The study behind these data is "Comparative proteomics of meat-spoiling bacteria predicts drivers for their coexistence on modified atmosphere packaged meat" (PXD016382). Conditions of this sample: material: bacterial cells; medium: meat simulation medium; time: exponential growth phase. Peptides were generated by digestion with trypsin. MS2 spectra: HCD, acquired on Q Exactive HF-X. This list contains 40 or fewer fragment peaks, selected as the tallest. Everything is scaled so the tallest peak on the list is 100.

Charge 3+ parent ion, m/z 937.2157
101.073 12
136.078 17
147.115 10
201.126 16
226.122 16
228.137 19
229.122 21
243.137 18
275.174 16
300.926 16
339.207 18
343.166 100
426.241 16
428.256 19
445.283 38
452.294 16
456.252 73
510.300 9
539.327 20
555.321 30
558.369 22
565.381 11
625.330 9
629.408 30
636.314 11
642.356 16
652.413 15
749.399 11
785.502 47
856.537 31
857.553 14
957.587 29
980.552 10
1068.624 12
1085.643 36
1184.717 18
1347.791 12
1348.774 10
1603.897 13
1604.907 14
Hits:
1. DLNLVSPQIIIGAQYVQTAGVALGIQK (99%)
Mods: none
Formula: C127H213N33O38
Calculated monoisotopic mass: 2808.5749 Da
Precursor mass error: +17.9 ppm
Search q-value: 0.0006
Protein match: Pyruvate dehydrogenase E1 component subunit alpha (pdhA, A0A1D2LH44)
Measured neutral mass: 2808.625 Da
Interpreted peaks:
101.073 imm. Q
136.078 imm. Y
147.115 y1
201.126 a2
226.122 PQ internal
228.137 LN internal
229.122 b2
275.174 y2
339.207 PQI internal
343.166 b3
426.241 SPQI internal
428.256 y4-NH3
445.283 y4
452.294 PQII internal
456.252 b4
555.321 b5
558.369 y5
565.381 PQIII internal
625.330 b6-NH3
629.408 y6
642.356 b6
785.502 y8
856.537 y9
957.587 y10
980.552 b9
1068.624 y11-NH3
1085.643 y11
1184.717 y12
1347.791 y26++
1603.897 y16
1604.907 y16 iso1